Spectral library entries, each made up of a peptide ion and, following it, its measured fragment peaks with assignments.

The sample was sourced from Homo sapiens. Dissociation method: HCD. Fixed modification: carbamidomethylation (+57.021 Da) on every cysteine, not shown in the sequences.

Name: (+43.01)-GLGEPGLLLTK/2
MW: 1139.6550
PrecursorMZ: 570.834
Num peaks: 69
100.68 2
102.05 6 imm E
102.54 2
108.84 3
110.07 5
110.51 2
118.83 2
120.08 7
121.19 2
128.04 2
129.10 9 y1-H2O
130.09 5 y1-NH3
135.12 2
136.08 4
137.27 2
143.12 10 int. LG-CO
147.11 7 y1
147.26 2
155.08 9 int. PG
159.08 4 int. GE-CO
169.34 3
170.05 4
171.11 13 int. LG
186.12 9 a2
187.07 18 int. GE
190.02 2
213.42 2
214.12 46 b2
215.14 4 int. LT
228.13 6
230.15 3 y2-H2O
240.17 3
248.16 13 y2
268.17 32 int. PGL
271.14 41 b3
284.20 3 int. GLL
300.16 5 int. LGE
329.18 3
347.69 3
351.20 4
353.25 10
357.18 3
361.24 11 y3
364.57 2
371.25 14 y7++
373.17 2
381.25 30 int. PGLL
432.72 2
454.23 5
462.80 2
464.29 3
466.34 9
474.33 9 y4
494.33 13 int. PGLLL
500.81 2
567.31 4
587.42 3 y5
644.44 9 y6
669.42 2
723.48 7 y7-H2O
741.49 100 y7
847.95 2
852.52 4 y8-H2O
870.53 6 y8
872.53 2
887.37 2
927.55 19 y9
1031.51 2
1146.53 2
Match confidence: 0.99

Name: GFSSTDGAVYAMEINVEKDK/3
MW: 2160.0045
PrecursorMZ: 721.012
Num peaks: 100
120.08 60 imm F
129.07 1 int. GA
129.10 3 y1-H2O
130.09 1 y1-NH3
136.08 12 imm Y
147.08 3 int. SS-CO
147.11 4 y1
157.06 3 int. SS-H2O
171.08 1
173.06 3 int. DG
175.07 4 int. SS
177.10 100 a2
199.07 2
205.10 36 b2
207.11 1 int. FS-CO
219.11 1
228.13 4 int. IN
235.11 3 int. FS
235.15 3 int. VY-CO
244.09 10 int. DGA
247.11 1
258.11 1
261.09 3 int. ME
262.14 8 y2
263.14 1 int. VY
274.12 6 b3-H2O
292.13 9 b3
315.17 2
316.13 3
327.13 3
343.17 5
345.14 6 int. TDGA
355.13 3
361.15 5 b4-H2O
390.24 7 y3
391.15 1 int. SSTD
396.15 3
414.16 3
426.20 3
430.16 2
432.17 4
444.21 3
483.19 8
495.22 3
501.20 6
501.27 2 y4-H2O
513.23 1
519.21 4
519.28 11 y4
531.25 1
553.29 3 y9++
582.25 5
583.25 1
588.96 3
589.29 6
589.80 1
590.29 1
600.27 3
612.30 3
618.27 3
618.35 4 y5
635.64 1
640.97 5
658.29 1
670.34 8 y11++
705.29 3 b8-H2O
715.36 3 y6-NH3
732.39 19 y6
745.31 1
755.38 3 y13++
781.34 1
783.90 13 y14++
786.35 1
804.35 5 b9-H2O
841.42 12 y15++
845.48 15 y7
866.43 1
883.43 2 y16-NH3++
891.94 10 y16++
908.94 2
934.46 1
935.45 8 y17++
957.51 3 y8-NH3
960.95 3
966.42 1
967.42 1 b10-H2O
969.97 1 y18-H2O++
970.47 3 y18-NH3++
974.52 13 y8
978.97 17 y18++
979.47 23 y18++ iso1
1065.48 3
1096.54 1
1105.56 18 y9
1159.56 1 y10-NH3
1176.59 25 y10
1322.63 1 y11-NH3
1339.66 34 y11
1438.73 8 y12
1439.72 8 y12 iso1
Match confidence: 0.99

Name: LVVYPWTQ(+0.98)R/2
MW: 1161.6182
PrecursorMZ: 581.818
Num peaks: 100
120.08 16
129.10 25
130.06 6
130.09 7
135.68 4
136.08 41 imm Y
141.10 4
143.12 9
147.11 9
159.09 6 imm W
173.13 7
175.12 24 y1
180.05 3
182.03 3
183.11 10
183.15 6
184.18 3
185.17 95 a2
187.14 24
196.31 3
197.13 3
199.11 3
199.14 3 int. VV
199.18 10
200.14 3
201.12 7
211.14 3
213.16 89 b2
215.14 7
220.12 5
224.95 3
226.12 5
228.13 7
231.85 3
233.16 9
235.14 13 int. VY-CO
242.15 4
245.13 3
248.11 8
248.92 3
249.16 18
255.15 7
256.14 9 int. PW-CO
259.09 5
263.14 7 int. VY
272.16 4
272.17 10
277.16 9
279.66 3
284.14 5 int. PW
291.17 6
299.17 3
304.16 3 y2
305.16 4
312.23 17 b3
330.70 3
337.15 5
344.68 17 y5++
353.32 3
388.18 5 y3-NH3
405.21 11 y3
414.24 6
432.26 5
472.25 3
517.52 3
535.29 13
555.35 3
564.32 7
572.24 3
579.33 11
591.29 13 y4
613.50 3
615.96 3
635.24 4
659.69 3
663.35 6
664.35 7
671.31 16 y5-NH3
672.37 10
688.34 100 y5
692.41 4
777.43 5
785.45 3
786.46 10
789.36 3
791.25 3
805.42 3
806.22 3
834.38 5 y6-NH3
835.42 8
836.42 11
851.41 61 y6
857.47 6
885.52 9
901.50 6
948.50 5
949.50 9
950.47 84 y7
1049.54 7 y8
1077.36 3
Match confidence: 0.99

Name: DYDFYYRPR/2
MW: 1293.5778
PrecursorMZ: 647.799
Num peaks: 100
102.06 2
110.07 2
112.09 9 imm R-NH3
115.09 2
120.08 23 imm F
129.10 2
136.08 39 imm Y
143.12 2
147.11 4
157.11 2 y1-H2O
171.08 2
175.12 22 y1
188.07 2
191.08 2
201.12 2
205.10 3
206.08 2
212.14 3
217.08 2
219.11 2
229.12 3
233.09 5
235.11 7 int. DF-CO
240.14 5
243.13 3
244.17 2
251.10 100 a2
254.16 2 y2-H2O
255.15 9 y2-NH3
260.20 4
263.10 3 int. DF
272.17 27 y2
276.14 5
279.10 34 b2
283.15 10 int. FY-CO
296.17 6 y4++
300.16 2
303.15 3
306.12 2
311.14 3 int. FY
322.14 3
327.14 2 int. YY
334.14 11
357.14 2
361.23 3
376.12 3 b3-H2O
377.71 9 y5++
387.20 2
389.22 3
394.13 42 b3
411.25 8 y3-NH3
419.23 2
426.17 4 int. YDF
428.27 3 y3
435.24 2
442.73 2 y6-NH3++
447.23 4
451.24 100 y6++
466.21 2
483.24 2 int. YYR
500.24 3 y7-NH3++
508.75 11 y7++
512.17 2
513.20 3 a4
531.28 2
531.31 2
541.20 4 b4
549.32 5
574.31 34 y4-NH3
590.29 52 y8++
591.34 10 y4
595.28 3
598.30 3
617.29 3
630.31 2 int. FYYR
638.80 2 p-H2O++
639.29 5 p-NH3++
660.33 4
694.37 4
712.38 6
737.38 34 y5-NH3
745.33 3
745.37 6
754.40 12 y5
807.41 10
841.44 2
859.45 3
860.40 3
878.44 6
884.45 21 y6-NH3
901.47 8 y6
956.46 4
965.47 13
974.48 5
999.47 25 y7-NH3
1016.50 7 y7
1023.42 4 b7
1066.52 5
1138.49 9
1181.55 9
Match confidence: 0.99